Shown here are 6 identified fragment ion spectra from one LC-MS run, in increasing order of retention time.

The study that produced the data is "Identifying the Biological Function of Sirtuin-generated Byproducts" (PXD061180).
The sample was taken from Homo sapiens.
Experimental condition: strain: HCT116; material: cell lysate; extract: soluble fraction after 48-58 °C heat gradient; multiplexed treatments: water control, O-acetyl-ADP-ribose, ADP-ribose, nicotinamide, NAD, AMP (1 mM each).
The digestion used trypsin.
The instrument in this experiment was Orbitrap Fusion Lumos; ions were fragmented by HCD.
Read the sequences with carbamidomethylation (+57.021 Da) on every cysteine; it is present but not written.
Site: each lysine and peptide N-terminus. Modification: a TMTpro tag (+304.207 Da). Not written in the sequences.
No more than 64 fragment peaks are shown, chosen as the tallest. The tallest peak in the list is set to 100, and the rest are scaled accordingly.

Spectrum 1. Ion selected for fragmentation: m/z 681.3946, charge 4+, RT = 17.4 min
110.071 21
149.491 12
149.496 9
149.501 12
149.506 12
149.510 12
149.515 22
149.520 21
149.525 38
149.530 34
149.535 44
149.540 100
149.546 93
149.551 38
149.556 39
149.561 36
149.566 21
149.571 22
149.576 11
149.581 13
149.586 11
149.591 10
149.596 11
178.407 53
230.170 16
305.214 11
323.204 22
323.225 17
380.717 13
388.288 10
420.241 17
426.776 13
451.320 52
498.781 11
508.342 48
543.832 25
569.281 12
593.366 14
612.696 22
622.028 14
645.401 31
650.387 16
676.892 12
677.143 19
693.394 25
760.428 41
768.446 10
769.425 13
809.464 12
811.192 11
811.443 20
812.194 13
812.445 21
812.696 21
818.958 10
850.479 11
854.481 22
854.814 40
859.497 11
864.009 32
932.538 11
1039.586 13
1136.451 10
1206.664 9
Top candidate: DKPHVNVGTIGHVDHGK
Conf.: firm, 99%
Peak assignments: 451.320: y1, 508.342: y2, 645.401: y3, 323.204: y3 2+, 760.428: y4, 380.717: y4 2+, 859.497: y5, 498.781: y6 2+, 769.425: y12 2+, 818.958: y13 2+, 768.446: y16 3+, 420.241: b1, 426.776: b2 2+, 543.832: b4 2+, 593.366: b5 2+, 650.387: b6 2+, 864.009: b11 2+, 932.538: b12 2+, 622.028: b12 3+, 1039.586: b14 2+, 693.394: b14 3+, 676.892: p-H2O 4+, 677.143: p-NH3 4+, 110.071: imm(H), 305.214: tag ion

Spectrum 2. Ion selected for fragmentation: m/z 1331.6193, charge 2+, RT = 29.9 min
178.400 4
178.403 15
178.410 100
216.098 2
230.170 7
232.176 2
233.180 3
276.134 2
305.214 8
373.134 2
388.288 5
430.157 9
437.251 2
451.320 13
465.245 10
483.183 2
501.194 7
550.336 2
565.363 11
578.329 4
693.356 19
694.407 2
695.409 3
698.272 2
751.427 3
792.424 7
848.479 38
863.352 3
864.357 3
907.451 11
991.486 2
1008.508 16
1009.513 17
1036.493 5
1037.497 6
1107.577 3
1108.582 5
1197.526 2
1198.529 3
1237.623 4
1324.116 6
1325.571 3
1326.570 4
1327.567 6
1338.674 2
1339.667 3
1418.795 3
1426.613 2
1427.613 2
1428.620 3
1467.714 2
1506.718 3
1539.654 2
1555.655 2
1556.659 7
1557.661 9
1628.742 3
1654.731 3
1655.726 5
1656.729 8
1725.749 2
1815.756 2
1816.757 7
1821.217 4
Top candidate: CLDVDECETEVCPGENK
Conf.: firm, 99%
Peak assignments: 451.320: y1, 565.363: y2, 694.407: y3, 751.427: y4, 848.479: y5, 1008.508: y6, 1107.577: y7, 465.245: b1, 578.329: b2, 693.356: b3, 792.424: b4, 907.451: b5, 1036.493: b6, 1325.571: b8, 1426.613: b9, 1555.655: b10, 1654.731: b11, 991.486: y6-NH3, 437.251: a1, 550.336: a2, 305.214: tag ion, 1009.513: y6 M+1, 1037.497: b6 M+1, 1326.570: b8 M+1, 1327.567: b8 M+2, 1427.613: b9 M+1, 1428.620: b9 M+2, 1655.726: b11 M+1, 1656.729: b11 M+2

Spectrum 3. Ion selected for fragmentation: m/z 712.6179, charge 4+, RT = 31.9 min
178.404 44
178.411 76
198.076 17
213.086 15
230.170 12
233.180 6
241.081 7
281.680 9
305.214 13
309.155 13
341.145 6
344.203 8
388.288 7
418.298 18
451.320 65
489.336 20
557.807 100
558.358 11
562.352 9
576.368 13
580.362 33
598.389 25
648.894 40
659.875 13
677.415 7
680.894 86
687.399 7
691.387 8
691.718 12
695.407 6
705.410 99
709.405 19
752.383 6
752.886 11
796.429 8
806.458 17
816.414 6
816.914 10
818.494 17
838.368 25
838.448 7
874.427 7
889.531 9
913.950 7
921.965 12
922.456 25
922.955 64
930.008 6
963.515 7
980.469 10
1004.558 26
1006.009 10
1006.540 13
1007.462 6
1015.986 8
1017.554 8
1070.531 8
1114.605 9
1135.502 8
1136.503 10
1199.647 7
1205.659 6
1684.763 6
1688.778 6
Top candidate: LASELADPDQPREDPAEEEK
Conf.: firm, 99%
Peak assignments: 451.320: y1, 580.362: y2, 709.405: y3, 838.448: y4, 1006.540: y6, 752.383: y10 2+, 816.414: y11 2+, 922.456: y13 2+, 418.298: b1, 489.336: b2, 576.368: b3, 705.410: b4, 818.494: b5, 889.531: b6, 1004.558: b7, 562.352: y2-H2O, 281.680: y2-H2O 2+, 558.358: b3-H2O, 687.399: b4-H2O, 677.415: a4, 341.145: int(PDQ), 305.214: tag ion, 752.886: y10 2+ M+1, 816.914: y11 2+ M+1

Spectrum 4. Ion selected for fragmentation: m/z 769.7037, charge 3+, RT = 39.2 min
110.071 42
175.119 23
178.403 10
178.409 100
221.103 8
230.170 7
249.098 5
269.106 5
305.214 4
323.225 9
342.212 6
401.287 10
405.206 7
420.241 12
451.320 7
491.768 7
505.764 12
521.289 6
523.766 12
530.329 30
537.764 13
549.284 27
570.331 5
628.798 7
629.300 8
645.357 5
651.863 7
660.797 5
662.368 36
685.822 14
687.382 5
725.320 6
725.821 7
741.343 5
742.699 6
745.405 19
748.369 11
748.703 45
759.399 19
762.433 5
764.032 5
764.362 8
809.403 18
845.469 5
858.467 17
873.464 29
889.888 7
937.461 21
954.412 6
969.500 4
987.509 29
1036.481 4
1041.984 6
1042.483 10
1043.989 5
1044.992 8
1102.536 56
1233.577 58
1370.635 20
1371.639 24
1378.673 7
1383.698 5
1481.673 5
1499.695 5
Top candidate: DELM(+15.99)QHMDEVNDELIR
Conf.: firm, 99%
Peak assignments: 175.119: y1, 401.287: y3, 530.329: y4, 645.357: y5, 759.399: y6, 858.467: y7, 987.509: y8, 1102.536: y9, 1233.577: y10, 1370.635: y11, 685.822: y11 2+, 420.241: b1, 549.284: b2, 662.368: b3, 809.403: b4, 937.461: b5, 537.764: b6 2+, 660.797: b8 2+, 725.320: b9 2+, 969.500: y8-H2O, 1481.673: y12-NH3, 741.343: y12-NH3 2+, 745.405: b4-CH4SO, 873.464: b5-CH4SO, 521.289: a2, 748.369: p-CH4SO 3+, 764.032: p-NH3 3+, 269.106: int(HM), 110.071: imm(H), 305.214: tag ion, 725.821: b9 2+ M+1, 764.362: p-NH3 3+ M+1, 1371.639: y11 M+1

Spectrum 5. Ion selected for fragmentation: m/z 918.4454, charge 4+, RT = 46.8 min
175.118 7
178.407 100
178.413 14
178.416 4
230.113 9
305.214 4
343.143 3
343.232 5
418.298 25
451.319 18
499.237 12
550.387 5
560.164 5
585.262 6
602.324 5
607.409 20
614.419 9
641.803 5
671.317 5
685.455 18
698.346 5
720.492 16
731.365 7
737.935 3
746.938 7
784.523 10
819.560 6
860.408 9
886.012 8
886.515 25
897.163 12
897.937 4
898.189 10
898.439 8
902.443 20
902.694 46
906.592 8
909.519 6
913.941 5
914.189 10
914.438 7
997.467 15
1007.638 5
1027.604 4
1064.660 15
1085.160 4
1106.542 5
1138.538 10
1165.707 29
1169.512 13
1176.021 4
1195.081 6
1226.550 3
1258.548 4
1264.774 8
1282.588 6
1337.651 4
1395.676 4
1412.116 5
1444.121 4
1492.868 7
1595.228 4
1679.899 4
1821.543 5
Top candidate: LPVAVNEQTGNGERDEM(+15.99)DLLGDHEENLAER
Conf.: good, 90%
Peak assignments: 175.118: y1, 602.324: y5, 731.365: y6, 860.408: y7, 997.467: y8, 499.237: y8 2+, 1169.512: y10, 585.262: y10 2+, 1282.588: y11, 641.803: y11 2+, 1395.676: y12, 698.346: y12 2+, 1258.548: y22 2+, 1444.121: y25 2+, 1085.160: y29 3+, 418.298: b1, 614.419: b3, 685.455: b4, 784.523: b5, 1027.604: b7, 1138.538: b18 2+, 1195.081: b19 2+, 1337.651: b22 2+, 1226.550: y22-CH4SO 2+, 1412.116: y25-CH4SO 2+, 902.443: p-CH4SO 4+, 913.941: p-H2O 4+, 914.189: p-NH3 4+, 305.214: tag ion, 902.694: p-CH4SO 4+ M+1, 914.438: p-NH3 4+ M+1

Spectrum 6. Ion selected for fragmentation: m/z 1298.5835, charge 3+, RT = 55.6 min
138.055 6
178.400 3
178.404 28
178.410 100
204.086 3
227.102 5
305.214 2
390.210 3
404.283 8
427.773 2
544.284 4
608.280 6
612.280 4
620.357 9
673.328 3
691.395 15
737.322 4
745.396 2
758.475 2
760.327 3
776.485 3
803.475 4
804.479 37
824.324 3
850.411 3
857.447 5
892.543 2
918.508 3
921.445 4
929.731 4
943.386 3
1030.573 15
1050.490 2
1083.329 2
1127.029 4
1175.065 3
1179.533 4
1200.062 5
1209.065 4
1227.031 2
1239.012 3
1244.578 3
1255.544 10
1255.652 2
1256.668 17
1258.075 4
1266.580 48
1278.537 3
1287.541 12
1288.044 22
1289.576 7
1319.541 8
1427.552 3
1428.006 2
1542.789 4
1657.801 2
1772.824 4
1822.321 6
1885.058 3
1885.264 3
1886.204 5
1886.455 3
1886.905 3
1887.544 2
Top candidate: VTDALPEPEPPGAM(+15.99)AASEDEEEEEEALEAM(+15.99)QSR
Conf.: good, 90%
Peak assignments: 390.210: y3, 608.280: y5, 737.322: y6, 850.411: y7, 921.445: y8, 1050.490: y9, 1179.533: y10, 1319.541: y24 2+, 404.283: b1, 620.357: b3, 691.395: b4, 804.479: b5, 1030.573: b7, 1256.668: b9, 544.284: y5-CH4SO, 673.328: y6-CH4SO, 857.447: y8-CH4SO, 1244.578: y11-CH4SO, 1287.541: y24-CH4SO 2+, 776.485: a5, 305.214: tag ion, 1288.044: y24-CH4SO 2+ M+1